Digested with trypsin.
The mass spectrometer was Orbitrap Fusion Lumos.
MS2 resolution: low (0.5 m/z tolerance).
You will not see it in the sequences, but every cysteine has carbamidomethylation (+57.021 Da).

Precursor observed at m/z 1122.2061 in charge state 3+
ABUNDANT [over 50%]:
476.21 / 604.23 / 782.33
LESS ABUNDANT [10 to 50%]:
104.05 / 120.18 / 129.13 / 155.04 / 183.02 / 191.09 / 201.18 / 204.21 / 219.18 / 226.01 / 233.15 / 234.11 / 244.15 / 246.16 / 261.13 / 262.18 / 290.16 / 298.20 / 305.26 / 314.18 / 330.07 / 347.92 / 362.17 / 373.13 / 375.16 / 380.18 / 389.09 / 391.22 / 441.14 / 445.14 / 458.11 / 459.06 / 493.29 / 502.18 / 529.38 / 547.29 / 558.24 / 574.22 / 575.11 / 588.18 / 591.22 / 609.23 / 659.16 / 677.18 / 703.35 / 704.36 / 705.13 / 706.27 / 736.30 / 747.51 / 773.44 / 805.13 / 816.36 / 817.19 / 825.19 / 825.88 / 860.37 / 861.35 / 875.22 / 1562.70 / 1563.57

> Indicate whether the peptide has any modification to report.
The answer is no.

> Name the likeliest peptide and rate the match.
#1 ISMENFLTYDICEVSPGPHLNMIVGANGTGK: 0.99

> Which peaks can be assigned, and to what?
{"104.05": "imm(M)", "120.18": "imm(F)", "129.13": "y1-H2O", "183.02": "b2-H2O", "201.18": "b2", "204.21": "y2", "305.26": "y3", "314.18": "b3-H2O", "362.17": "y4", "476.21": "y5", "547.29": "y6", "558.24": "b5-NH3", "604.23": "y7", "703.35": "y8", "782.33": "y16++", "816.36": "y9", "817.19": "y9 iso1", "825.88": "y17++", "875.22": "y18++", "1562.70": "y16", "1563.57": "y16 iso1"}

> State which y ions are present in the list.
y2, y3, y4, y5, y6, y7, y8, y9, y16, y17 and y18.

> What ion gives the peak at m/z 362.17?
The peak at m/z 362.17 is y4: the last 4 residues (GTGK), charge 1+.

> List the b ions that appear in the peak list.
b2.

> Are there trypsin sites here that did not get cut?
The peptide contains none.